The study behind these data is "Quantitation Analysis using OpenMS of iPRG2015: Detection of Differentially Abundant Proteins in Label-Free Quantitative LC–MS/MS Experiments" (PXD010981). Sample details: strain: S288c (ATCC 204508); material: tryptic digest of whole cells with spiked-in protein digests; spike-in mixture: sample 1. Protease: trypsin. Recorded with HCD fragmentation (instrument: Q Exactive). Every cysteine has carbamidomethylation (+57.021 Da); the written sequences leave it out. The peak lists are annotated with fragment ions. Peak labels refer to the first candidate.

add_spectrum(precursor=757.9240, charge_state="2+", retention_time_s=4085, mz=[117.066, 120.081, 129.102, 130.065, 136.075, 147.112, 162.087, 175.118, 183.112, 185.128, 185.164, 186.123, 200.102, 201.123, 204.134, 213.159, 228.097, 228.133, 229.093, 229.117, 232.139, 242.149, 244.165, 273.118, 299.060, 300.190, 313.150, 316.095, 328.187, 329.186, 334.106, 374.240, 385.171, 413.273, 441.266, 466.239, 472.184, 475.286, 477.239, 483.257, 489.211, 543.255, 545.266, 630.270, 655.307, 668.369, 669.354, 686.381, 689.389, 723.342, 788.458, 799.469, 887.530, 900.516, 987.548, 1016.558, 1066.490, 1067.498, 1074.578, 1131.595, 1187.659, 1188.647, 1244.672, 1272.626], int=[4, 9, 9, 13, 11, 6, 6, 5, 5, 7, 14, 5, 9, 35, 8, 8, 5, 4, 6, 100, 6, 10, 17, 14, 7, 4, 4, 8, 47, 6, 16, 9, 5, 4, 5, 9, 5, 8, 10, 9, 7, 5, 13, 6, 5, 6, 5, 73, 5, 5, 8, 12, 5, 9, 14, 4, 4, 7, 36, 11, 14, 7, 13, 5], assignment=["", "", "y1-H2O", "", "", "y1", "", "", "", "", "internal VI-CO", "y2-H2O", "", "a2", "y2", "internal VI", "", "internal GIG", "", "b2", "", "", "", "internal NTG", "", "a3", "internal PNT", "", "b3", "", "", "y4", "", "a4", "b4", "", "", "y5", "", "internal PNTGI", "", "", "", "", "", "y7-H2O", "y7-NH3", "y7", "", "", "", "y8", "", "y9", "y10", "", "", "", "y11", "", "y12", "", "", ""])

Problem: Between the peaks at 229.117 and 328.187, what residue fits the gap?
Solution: Spacing 99.070 -> valine (V), residue mass 99.068.

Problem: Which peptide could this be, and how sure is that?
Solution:
1. VEVISSTLPNTGIGK 99%

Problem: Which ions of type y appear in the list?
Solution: y1, y2, y4, y5, y7, y8, y9, y10, y11 and y12.